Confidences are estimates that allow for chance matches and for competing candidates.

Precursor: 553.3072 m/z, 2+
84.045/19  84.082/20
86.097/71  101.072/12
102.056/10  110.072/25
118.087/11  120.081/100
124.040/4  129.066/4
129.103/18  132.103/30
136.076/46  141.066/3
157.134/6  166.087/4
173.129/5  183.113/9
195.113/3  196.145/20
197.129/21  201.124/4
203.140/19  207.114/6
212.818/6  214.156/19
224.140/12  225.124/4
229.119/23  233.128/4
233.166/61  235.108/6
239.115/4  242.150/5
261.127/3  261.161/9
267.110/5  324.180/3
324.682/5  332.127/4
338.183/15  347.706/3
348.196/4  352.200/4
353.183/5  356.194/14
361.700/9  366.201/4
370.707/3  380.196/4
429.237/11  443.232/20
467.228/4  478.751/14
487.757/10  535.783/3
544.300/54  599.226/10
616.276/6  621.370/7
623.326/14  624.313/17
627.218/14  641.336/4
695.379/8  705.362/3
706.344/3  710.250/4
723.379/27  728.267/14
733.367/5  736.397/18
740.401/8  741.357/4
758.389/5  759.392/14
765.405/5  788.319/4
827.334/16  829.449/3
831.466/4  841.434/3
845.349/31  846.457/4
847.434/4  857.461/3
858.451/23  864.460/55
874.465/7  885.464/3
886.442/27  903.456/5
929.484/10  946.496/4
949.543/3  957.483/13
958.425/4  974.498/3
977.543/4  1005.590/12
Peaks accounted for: y(1) at 132.103 | y(2) at 203.140 | y(3) at 366.201 | y(5) at 621.370 | y(6) at 736.397 | y(7) at 864.460 | y(8) at 977.543 | b(2) at 242.150 | b(5) at 641.336 | b(6) at 740.401 | b(6)(2+) at 370.707 | b(7) at 903.456 | b(8) at 974.498 | b(8)(2+) at 487.757 | y(7)-H2O at 846.457 | y(7)-NH3 at 847.434 | b(2)-H2O at 224.140 | b(2)-NH3 at 225.124 | b(3)-H2O at 352.200 | b(3)-NH3 at 353.183 | b(4)-H2O at 467.228 | b(5)-H2O at 623.326 | b(5)-NH3 at 624.313 | b(6)-NH3 at 723.379 | b(6)-H2O(2+) at 361.700 | b(7)-H2O at 885.464 | b(7)-NH3 at 886.442 | b(7)-H2O(2+) at 443.232 | b(8)-NH3 at 957.483 | b(8)-H2O(2+) at 478.751 | a(1) at 101.072 | a(2) at 214.156 | prec-H2O(2+) at 544.300 | int YA-CO at 207.114 | int YA at 235.108 | immonium Q-NH3 at 84.045 | immonium L/I at 86.097 | immonium Y at 136.076
Suggested sequence: QLQDRVYAL [high]
Mods: none
Chemical formula: C49H80N14O15
Monoisotopic mass: 1104.5928 Da
Intensity explained: 47%
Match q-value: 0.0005
Taxon: Homo sapiens
Observed mass: 1104.600 Da

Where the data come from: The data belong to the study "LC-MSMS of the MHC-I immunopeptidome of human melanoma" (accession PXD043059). The sample originates from Homo sapiens. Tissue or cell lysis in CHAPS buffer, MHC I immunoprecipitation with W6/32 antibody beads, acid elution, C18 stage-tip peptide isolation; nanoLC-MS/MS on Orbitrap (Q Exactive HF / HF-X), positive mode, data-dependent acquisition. The sample: extract: MHC class I immunoprecipitated peptides. Protease digestion: not performed.